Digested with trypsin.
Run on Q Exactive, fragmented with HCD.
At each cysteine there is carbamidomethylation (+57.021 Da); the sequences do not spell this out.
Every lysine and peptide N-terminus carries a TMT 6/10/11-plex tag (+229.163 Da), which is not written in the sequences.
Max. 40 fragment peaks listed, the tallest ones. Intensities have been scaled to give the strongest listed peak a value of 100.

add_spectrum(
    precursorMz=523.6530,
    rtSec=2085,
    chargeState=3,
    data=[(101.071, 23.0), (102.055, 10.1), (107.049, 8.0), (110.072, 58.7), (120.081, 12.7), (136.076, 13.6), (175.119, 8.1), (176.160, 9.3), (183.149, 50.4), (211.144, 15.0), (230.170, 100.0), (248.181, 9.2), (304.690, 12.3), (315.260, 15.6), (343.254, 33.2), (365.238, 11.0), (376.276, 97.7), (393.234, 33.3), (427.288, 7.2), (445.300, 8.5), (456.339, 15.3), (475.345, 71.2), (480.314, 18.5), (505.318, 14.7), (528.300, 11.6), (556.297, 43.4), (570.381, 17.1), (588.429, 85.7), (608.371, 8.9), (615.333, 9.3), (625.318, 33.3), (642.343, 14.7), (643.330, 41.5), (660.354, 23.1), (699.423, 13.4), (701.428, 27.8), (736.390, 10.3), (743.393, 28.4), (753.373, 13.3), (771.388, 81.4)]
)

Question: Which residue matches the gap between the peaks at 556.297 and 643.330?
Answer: Taking the difference yields 87.033, in agreement with serine (S), residue mass 87.032.

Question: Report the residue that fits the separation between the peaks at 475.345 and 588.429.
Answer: They sit 113.084 apart, and that matches leucine or isoleucine (L/I) (residue mass 113.084).

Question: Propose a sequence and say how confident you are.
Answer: YYSQPILVK - high

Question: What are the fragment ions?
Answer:
230.17 tag ion
376.28 y1
588.43 y3
771.39 b4
475.35 y2
183.15 int. PI-CO
556.30 b2
643.33 b3
393.23 b1
625.32 b3-H2O
743.39 a4
101.07 immonium Q
211.14 int. PI
136.08 immonium Y
753.37 b4-H2O
528.30 a2
365.24 a1
615.33 a3

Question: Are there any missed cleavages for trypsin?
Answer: Missed cleavages: none.

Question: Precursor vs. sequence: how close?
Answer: theoretical_mz=523.6533; error=-0.5 ppm.

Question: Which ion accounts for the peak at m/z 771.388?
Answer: m/z 771.388 is assigned as b4, that is, the first 4 residues (YYSQ), charge 1+.

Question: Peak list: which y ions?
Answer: y1, y2 and y3.